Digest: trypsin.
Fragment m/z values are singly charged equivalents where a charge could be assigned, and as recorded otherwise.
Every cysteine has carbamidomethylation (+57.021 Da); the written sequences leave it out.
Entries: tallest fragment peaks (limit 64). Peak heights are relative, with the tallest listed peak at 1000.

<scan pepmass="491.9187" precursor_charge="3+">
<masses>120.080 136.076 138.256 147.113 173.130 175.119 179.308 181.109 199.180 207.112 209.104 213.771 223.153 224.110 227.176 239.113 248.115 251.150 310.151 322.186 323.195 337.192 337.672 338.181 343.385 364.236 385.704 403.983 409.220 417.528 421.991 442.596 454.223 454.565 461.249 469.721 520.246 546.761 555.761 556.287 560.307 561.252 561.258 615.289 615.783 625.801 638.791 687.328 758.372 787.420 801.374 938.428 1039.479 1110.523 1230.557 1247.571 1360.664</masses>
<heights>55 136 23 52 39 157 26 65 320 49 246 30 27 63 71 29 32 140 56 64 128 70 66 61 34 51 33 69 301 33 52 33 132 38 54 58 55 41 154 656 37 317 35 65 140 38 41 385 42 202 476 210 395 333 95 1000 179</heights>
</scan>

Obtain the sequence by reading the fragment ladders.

Precursor m/z 491.9187 at 3+ works out to 1472.734 Da neutral mass.

Starting from water plus a proton (19.018), the y series reads from the C-terminus:
y1 175.119: +156.101 = R
y2 338.181: +163.062 = Y
y3 409.220: +71.039 = A
y4 556.287: +147.067 = F
y5 687.328: +131.041 = M
y6 801.374: +114.046 = N
y7 938.428: +137.054 = H
y8 1039.479: +101.051 = T
y9 1110.523: +71.044 = A
y10 1247.571: +137.048 = H
y11 1360.664: +113.093 = L/I
Beyond the last y ion, up to the whole peptide (MH+): 113.08 = L/I

b ions: N-terminus first, starting mass one proton (1.007):
b2 227.176: +226.169 = a mass that would fit L/I + L/I
b3 364.236: +137.060 = H
b(n) 787.420: +423.184 = an unresolved gap

The spectrum matches ILHATHNMFAYR, whose calculated mass is 1472.735 Da. Caveat: nothing in these steps tells L from I.

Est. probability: 99%
Interpreted peaks: immonium F = 120.080; immonium Y = 136.076; y1 = 175.119; internal HA-CO = 181.109; a2 = 199.180; internal HA = 209.104; internal LH-CO = 223.153; b2 = 227.176; internal TH = 239.113; internal LH = 251.150; internal HAT = 310.151; internal LHA = 322.186; b6++ = 337.192; y2 = 338.181; b3 = 364.236; b7-NH3++ = 385.704; y3 = 409.220; y11+++ = 454.223; y7++ = 469.721; y8++ = 520.246; y9-H2O++ = 546.761; y9++ = 555.761; y4 = 556.287; y10-H2O++ = 615.289; y10-NH3++ = 615.783; y5 = 687.328; b7 = 787.420; y6 = 801.374; y7 = 938.428; y8 = 1039.479; y9 = 1110.523; y10-NH3 = 1230.557; y10 = 1247.571; y11 = 1360.664